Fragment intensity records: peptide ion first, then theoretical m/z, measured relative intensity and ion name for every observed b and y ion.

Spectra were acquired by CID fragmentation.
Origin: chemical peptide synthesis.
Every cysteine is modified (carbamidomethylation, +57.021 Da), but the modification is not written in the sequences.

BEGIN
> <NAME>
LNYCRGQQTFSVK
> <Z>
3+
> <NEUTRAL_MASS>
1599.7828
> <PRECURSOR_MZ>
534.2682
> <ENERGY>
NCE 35
# mz	Abundance	label
687.3351	1000	y11(2+)
744.3566	258	y12(2+)
605.8035	159	y10(2+)
525.7881	151	y9(2+)
228.1343	96	b2
709.3879	53	y6
678.3117	51	b11(2+)
581.3293	42	y5
480.2816	32	y4
391.1976	31	b3
727.8459	26	b12(2+)
510.7376	25	b8(2+)
446.7083	22	b7(2+)
561.2615	18	b9(2+)
894.4680	11	y8
333.2133	9	y3
382.6790	6	b6(2+)
837.4465	6	y7
355.1976	6	y6(2+)
354.1683	6	b5(2+)
892.4094	4	b7
707.3293	4	b5
551.2283	4	b4
419.2269	4	y7(2+)
246.1812	4	y2
291.1683	3	y5(2+)
764.3508	3	b6
END

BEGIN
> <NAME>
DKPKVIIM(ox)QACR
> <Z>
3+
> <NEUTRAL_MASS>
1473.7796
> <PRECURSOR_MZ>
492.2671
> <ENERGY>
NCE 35
# mz	Abundance	label
616.3361	1000	y10(2+)
454.2281	200	y7(2+)
471.2781	123	b8(2+)
681.2807	70	y5
681.4294	70	b6
534.2453	61	y4
406.1867	51	y3
397.6860	43	y6(2+)
397.7604	43	b7(2+)
244.1292	31	b2
341.1440	30	y5(2+)
341.1819	30	b3
341.2183	30	b6(2+)
535.3074	28	b9(2+)
794.3647	23	y6
794.5134	23	b7
335.1496	22	y2
1006.5172	15	y8
568.3453	13	b5
567.8098	10	y9(2+)
469.2769	10	b4
907.4488	9	y7
570.8259	6	b10(2+)
175.1190	6	y1
650.8412	5	b11(2+)
503.7623	4	y8(2+)
680.3836	3	y11(2+)
267.6263	2	y4(2+)
235.1421	2	b4(2+)
171.0946	2	b3(2+)
941.5488	1	b8
284.6763	1	b5(2+)
203.5970	1	y3(2+)
168.0784	1	y2(2+)
END

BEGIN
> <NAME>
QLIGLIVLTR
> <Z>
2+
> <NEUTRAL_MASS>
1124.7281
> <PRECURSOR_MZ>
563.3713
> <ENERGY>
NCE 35
# mz	Abundance	label
601.4032	1000	y5
488.3191	835	y4
771.5087	563	y7
884.5928	472	y8
389.2507	434	y3
276.1666	221	y2
355.2340	186	b3
442.8000	178	y8(2+)
242.1499	120	b2
714.4872	106	y6
525.3395	75	b5
638.4236	68	b6
850.5760	64	b8
737.4920	44	b7
412.2554	41	b4
175.1190	28	y1
951.6237	26	b9
997.6768	19	y9
499.3420	16	y9(2+)
357.7473	10	y6(2+)
301.2052	3	y5(2+)
END

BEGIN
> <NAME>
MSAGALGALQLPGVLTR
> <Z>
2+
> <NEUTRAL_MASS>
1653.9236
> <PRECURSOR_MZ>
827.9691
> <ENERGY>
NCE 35
# mz	Abundance	label
642.3933	1000	y6
1013.5448	485	b11
883.5359	413	y8
755.4774	393	y7
1124.6786	393	y11
996.6201	341	y9
900.4608	210	b10
772.4022	147	b9
1266.6875	133	b14
1067.6571	115	y10
389.2507	109	y3
1237.7627	106	y12
659.3181	82	b8
531.2595	49	b6
1379.7715	42	b15
718.9328	35	y15(2+)
545.3406	29	y5
588.2810	24	b7
1308.7998	19	y13
1480.8192	19	b16
418.1755	18	b5
683.4142	18	y14(2+)
1110.5975	17	b12
619.3850	16	y12(2+)
276.1666	16	y2
762.4489	13	y16(2+)
488.3191	11	y4
1167.6190	9	b13
654.9036	6	y13(2+)
1365.8213	6	y14
347.1384	4	b4
442.2716	4	y8(2+)
1436.8584	2	y15
290.1169	1	b3
534.3322	1	y10(2+)
498.8137	1	y9(2+)
END

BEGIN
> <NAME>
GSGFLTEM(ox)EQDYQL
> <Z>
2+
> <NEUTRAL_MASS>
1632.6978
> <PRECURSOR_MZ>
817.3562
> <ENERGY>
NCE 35
# mz	Abundance	label
1374.5519	1000	b12
1211.4885	909	b11
1096.4615	755	b10
1172.4775	577	y9
462.2347	558	b5
795.3519	432	y6
942.3873	398	y7
692.3250	371	b7
563.2824	363	b6
1071.4299	306	y8
839.3604	275	b8
968.4030	263	b9
260.1605	209	y2
666.3093	188	y5
538.2507	183	y4
423.2238	169	y3
1285.5616	162	y10
349.1506	101	b4
1502.6104	51	b13
1432.6301	9	y11
1489.6515	3	y12
END

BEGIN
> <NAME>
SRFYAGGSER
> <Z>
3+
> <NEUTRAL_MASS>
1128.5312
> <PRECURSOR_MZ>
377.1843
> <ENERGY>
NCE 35
# mz	Abundance	label
313.1583	1000	b5(2+)
505.2365	664	y5
244.1404	620	b2
625.3093	399	b5
253.1219	389	y5(2+)
341.6690	374	b6(2+)
448.2150	268	y4
288.6404	214	y6(2+)
554.2722	204	b4
304.1616	173	y2
391.1936	172	y3
391.2088	172	b3
224.6112	115	y4(2+)
682.3307	78	b6
576.2736	57	y6
370.1721	57	y7(2+)
370.1797	57	b7(2+)
413.6957	51	b8(2+)
277.6397	41	b4(2+)
175.1190	34	y1
196.1004	31	y3(2+)
196.1080	31	b3(2+)
478.2170	19	b9(2+)
443.7063	18	y8(2+)
739.3369	8	y7
739.3522	8	b7
122.5738	1	b2(2+)
886.4053	1	y8
826.3842	1	b8
END

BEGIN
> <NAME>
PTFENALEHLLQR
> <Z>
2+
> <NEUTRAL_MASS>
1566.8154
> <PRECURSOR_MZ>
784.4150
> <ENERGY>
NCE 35
# mz	Abundance	label
666.4045	1000	y5
685.3647	828	y11(2+)
795.4471	751	y6
908.5312	707	y7
1093.6113	660	y9
979.5684	396	y8
529.3456	352	y4
1152.5684	284	b10
416.2616	279	y3
735.8886	246	y12(2+)
697.3591	245	b12(2+)
1039.4844	235	b9
1222.6538	206	y10
1393.7111	201	b12
1265.6525	192	b11
475.2187	183	b4
547.3093	141	y9(2+)
660.2988	133	b6
902.4254	128	b8
303.1775	110	y2
1369.7223	90	y11
589.2617	80	b5
773.3828	70	b7
346.1761	36	b3
520.2458	31	b9(2+)
633.3299	26	b11(2+)
1470.7699	18	y12
576.7878	17	b10(2+)
490.2878	9	y8(2+)
398.2272	7	y6(2+)
END

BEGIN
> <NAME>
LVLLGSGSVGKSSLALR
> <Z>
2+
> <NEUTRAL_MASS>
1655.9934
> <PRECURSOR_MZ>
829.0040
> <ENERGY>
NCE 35
# mz	Abundance	label
722.9277	1000	y15(2+)
1218.6801	910	y13
666.3857	546	y14(2+)
1074.6266	395	y11
609.8437	294	y13(2+)
646.3882	288	y6
1161.6586	255	y12
930.5731	228	y9
1017.6051	168	y10
1331.7642	167	y14
831.5047	167	y8
774.4832	136	y7
326.2438	127	b3
772.4620	120	y16(2+)
581.3329	84	y12(2+)
559.3562	72	y5
1444.8481	68	y15
727.4349	60	b8
1482.8890	56	b16
359.2401	49	y3
1098.6517	49	b12
509.3062	49	y10(2+)
1011.6197	46	b11
472.3242	43	y4
1298.7678	41	b14
537.8170	40	y11(2+)
583.3813	37	b6
685.4061	33	b15(2+)
496.3493	31	b5
439.3279	28	b4
1369.8049	26	b15
640.4028	21	b7
288.2030	20	y2
649.8876	20	b14(2+)
416.2560	17	y8(2+)
883.5247	17	b10
1185.6837	11	b13
593.3455	9	b13(2+)
506.3135	6	b11(2+)
END

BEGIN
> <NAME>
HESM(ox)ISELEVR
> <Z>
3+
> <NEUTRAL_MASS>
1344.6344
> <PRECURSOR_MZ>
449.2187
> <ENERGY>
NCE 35
# mz	Abundance	label
351.1498	1000	b6(2+)
516.3140	532	y4
645.3566	504	y5
403.2299	417	y3
614.2603	391	b5
472.2131	379	b8(2+)
501.1762	372	b4
366.6980	256	y6(2+)
732.3887	209	y6
415.6711	200	b7(2+)
536.7344	161	b9(2+)
830.3349	152	b7
274.1874	149	y2
258.6606	124	y4(2+)
307.6338	118	b5(2+)
423.2400	117	y7(2+)
586.2686	71	b10(2+)
701.2923	60	b6
251.0917	57	b4(2+)
175.1190	56	y1
604.7950	50	y10(2+)
323.1819	39	y5(2+)
540.2737	25	y9(2+)
354.1408	25	b3
496.7577	24	y8(2+)
134.0580	10	b2(2+)
845.4727	9	y7
202.1186	8	y3(2+)
943.4189	7	b8
267.1088	5	b2
1072.4615	3	b9
1079.5402	1	y9
END

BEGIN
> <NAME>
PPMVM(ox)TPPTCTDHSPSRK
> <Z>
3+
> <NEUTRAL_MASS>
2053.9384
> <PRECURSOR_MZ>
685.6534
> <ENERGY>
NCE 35
# mz	Abundance	label
643.3013	1000	y11(2+)
673.3048	232	b6
356.1985	208	y6(2+)
574.3307	181	y5
487.2987	148	y4
815.8693	119	y14(2+)
742.3516	112	y13(2+)
1344.5632	93	b12
784.8307	84	b14(2+)
711.3896	62	y6
927.4643	57	y8
572.2571	55	b5
425.2217	51	b4
244.1530	40	y4(2+)
954.9237	39	b17(2+)
826.4166	37	y7
544.2511	32	y9(2+)
968.4580	31	b9
326.1533	27	b3
390.2459	25	y3
1087.4949	16	y9
867.4103	13	b8
1188.5426	12	y10
1128.4886	12	b10
413.7119	12	y7(2+)
1382.6481	10	y12
287.6690	10	y5(2+)
303.2139	7	y2
1285.5953	7	y11
876.8731	6	b16(2+)
195.1128	4	b2
END

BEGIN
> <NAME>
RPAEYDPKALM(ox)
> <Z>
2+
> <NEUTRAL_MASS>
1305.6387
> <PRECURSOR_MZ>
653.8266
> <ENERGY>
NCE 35
# mz	Abundance	label
732.3311	1000	b6
575.3221	705	y5
571.3036	124	b10(2+)
514.7616	64	b9(2+)
957.4789	57	b8
279.1373	39	y2
1028.5160	27	b9
454.2408	23	b4
350.1744	21	y3
479.2431	19	b8(2+)
617.3042	18	b5
254.1611	11	b2
1141.6000	10	b10
829.3839	10	b7
527.2497	9	y9(2+)
1150.5449	9	y10
853.4124	7	y7
1053.4921	6	y9
478.2694	5	y4
690.3491	3	y6
325.1983	2	b3
982.4550	2	y8
427.2098	2	y7(2+)
366.6692	1	b6(2+)
309.1557	1	b5(2+)
288.1647	1	y5(2+)
END

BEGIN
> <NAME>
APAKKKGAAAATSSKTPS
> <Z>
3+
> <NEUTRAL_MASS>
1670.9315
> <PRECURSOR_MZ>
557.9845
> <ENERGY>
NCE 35
# mz	Abundance	label
735.4254	1000	b16(2+)
684.9016	878	b15(2+)
533.8220	558	b12(2+)
203.1026	429	y2
483.2982	426	b11(2+)
447.7796	348	b10(2+)
496.2564	177	y11(2+)
496.3242	177	b5
606.3093	171	y6
620.8541	161	b14(2+)
519.2773	158	y5
524.7671	151	y12(2+)
707.3570	149	y7
577.3380	139	b13(2+)
412.2610	134	b9(2+)
778.3941	115	y8
304.1503	105	y3
652.8621	104	y14(2+)
752.4281	104	y16(2+)
752.4777	104	b8
681.4406	86	b7
432.2453	61	y4
624.4191	60	b6
169.0972	55	b2
588.8146	53	y13(2+)
849.4312	50	y9
376.7425	40	b8(2+)
368.2292	38	b4
341.2239	33	b7(2+)
894.5519	30	b10
425.2193	28	y9(2+)
965.5891	23	b11
920.4683	21	y10
240.1343	20	b3
823.5148	16	b9
312.7132	14	b6(2+)
1066.6367	13	b12
260.1423	9	y5(2+)
1176.6219	3	y13
1240.7008	2	b14
1153.6688	2	b13
991.5055	2	y11
END